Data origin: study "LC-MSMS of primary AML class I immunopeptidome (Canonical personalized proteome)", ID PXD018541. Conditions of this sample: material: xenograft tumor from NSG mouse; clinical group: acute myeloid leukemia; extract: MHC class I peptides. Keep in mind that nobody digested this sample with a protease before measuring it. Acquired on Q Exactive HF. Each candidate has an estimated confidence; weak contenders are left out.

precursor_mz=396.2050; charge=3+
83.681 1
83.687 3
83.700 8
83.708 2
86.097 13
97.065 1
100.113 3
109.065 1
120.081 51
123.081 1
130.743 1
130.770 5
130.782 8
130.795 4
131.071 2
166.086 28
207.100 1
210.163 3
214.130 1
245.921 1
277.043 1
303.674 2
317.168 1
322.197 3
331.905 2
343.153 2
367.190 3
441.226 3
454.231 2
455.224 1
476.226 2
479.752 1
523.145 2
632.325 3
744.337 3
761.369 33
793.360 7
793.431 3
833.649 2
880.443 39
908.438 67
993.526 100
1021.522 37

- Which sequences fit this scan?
  GRFDREFLF
Chance of being right: 0.99
Other possibilities: none close

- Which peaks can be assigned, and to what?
  993.526: a8; 908.438: b7; 120.081: Imm-F; 880.443: a7; 1021.522: b8; 761.369: b6; 166.086: y1; 86.097: Imm-L/I; 632.325: b5; 744.337: b6-NH3; 476.226: b4; 214.130: b2

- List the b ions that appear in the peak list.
  b2, b4, b5, b6, b7 and b8.